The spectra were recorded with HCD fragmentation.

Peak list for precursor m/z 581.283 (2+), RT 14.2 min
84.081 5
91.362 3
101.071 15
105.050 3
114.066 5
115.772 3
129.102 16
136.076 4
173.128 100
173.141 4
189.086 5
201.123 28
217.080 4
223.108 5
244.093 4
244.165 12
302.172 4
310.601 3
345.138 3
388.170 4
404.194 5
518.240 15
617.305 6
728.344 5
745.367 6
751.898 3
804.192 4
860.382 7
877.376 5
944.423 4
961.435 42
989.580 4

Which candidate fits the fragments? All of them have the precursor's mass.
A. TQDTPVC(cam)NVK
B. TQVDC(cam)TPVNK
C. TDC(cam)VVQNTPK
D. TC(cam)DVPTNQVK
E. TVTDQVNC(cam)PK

It's E: TVTDQVNC(cam)PK.

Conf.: 99%
Fragment ions: a(2) (173.128); y(8) (961.435); b(2) (201.123); y(1)-H2O (129.102); y(4) (518.240); imm(Q) (101.071); y(2) (244.165); y(7) (860.382); y(5) (617.305); y(6) (745.367); internal-TD-CO (189.086); y(3) (404.194); y(6)-NH3 (728.344); imm(K-NH3) (84.081); internal-DQ (244.093); y(8)-NH3 (944.423); internal-TD (217.080); b(3) (302.172); internal-TDQ (345.138)